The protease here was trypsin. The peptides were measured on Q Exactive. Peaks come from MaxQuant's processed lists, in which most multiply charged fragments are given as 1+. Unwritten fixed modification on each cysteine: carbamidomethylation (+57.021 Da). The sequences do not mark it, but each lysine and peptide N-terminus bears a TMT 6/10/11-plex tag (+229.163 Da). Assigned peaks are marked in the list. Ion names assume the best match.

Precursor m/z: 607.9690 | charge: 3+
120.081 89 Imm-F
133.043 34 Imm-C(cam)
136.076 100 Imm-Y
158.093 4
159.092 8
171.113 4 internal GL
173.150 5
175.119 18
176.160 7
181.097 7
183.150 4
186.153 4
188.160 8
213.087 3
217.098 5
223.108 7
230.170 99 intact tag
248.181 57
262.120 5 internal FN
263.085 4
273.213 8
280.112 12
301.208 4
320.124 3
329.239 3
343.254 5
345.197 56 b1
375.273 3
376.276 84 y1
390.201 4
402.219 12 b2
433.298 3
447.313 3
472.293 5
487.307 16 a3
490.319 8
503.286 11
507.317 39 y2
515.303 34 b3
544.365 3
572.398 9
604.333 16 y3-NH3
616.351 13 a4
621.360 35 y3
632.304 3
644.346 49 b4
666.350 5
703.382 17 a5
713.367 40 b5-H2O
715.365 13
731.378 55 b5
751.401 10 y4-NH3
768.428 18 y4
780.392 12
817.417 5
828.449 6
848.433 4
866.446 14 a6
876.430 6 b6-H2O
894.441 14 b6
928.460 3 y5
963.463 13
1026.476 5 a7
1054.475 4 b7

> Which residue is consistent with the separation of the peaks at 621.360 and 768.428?
Delta = 147.068; match: phenylalanine (F) (residue mass 147.068).

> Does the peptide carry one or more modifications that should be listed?
Modified: yes (deamidation on N1).

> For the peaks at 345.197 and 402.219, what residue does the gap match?
Taking the difference yields 57.022, in agreement with glycine (G), residue mass 57.021.

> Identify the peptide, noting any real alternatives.
1. N(+0.98)GLESYCFNMK (almost certain)

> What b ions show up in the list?
b1, b2, b3, b4, b5, b6 and b7.

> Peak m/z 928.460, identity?
The ion observed at m/z 928.460 is y5. It represents the last 5 residues (CFNMK), charge 1+.

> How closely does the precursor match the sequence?
Theory gives m/z 607.9687; the error is then +0.5 ppm.